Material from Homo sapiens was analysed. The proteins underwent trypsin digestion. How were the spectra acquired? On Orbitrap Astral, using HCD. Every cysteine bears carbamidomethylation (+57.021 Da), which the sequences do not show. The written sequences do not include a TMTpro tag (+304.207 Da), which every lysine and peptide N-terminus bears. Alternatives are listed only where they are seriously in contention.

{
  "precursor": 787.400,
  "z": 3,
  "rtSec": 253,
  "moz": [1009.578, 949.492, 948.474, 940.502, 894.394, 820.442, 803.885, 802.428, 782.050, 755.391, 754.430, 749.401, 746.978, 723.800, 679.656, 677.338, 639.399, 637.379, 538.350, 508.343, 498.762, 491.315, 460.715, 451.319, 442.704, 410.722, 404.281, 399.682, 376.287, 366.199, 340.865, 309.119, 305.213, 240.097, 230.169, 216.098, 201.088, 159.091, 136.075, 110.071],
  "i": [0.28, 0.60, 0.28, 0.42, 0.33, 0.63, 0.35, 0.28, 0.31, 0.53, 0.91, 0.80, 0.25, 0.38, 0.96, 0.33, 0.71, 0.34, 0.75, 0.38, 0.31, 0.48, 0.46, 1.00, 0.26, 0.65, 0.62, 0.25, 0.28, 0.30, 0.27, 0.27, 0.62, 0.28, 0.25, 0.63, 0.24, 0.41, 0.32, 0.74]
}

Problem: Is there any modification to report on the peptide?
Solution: No modifications to list.

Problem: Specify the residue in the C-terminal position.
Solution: Lysine (K).

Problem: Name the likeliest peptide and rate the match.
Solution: VSEEAESQQQWDTSK
Confidence in the match: secure

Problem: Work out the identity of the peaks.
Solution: y1 at 451.319, y2 at 538.350, y3 at 639.399, y4 at 754.430, y5 at 940.502, b1 at 404.281, b2 at 491.315, b4 at 749.401, b5 at 820.442, b6 at 949.492, b5-H2O at 802.428, a1 at 376.287, internal-EA at 201.088, internal-SQ at 216.098, W immonium at 159.091, intact tag at 305.213

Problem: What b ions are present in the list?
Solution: b1, b2, b4, b5 and b6.

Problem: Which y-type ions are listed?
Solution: y1, y2, y3, y4 and y5.

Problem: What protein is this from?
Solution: Spectrin beta chain, non-erythrocytic 1 (SPTBN1, Q01082), residues 2109 to 2123.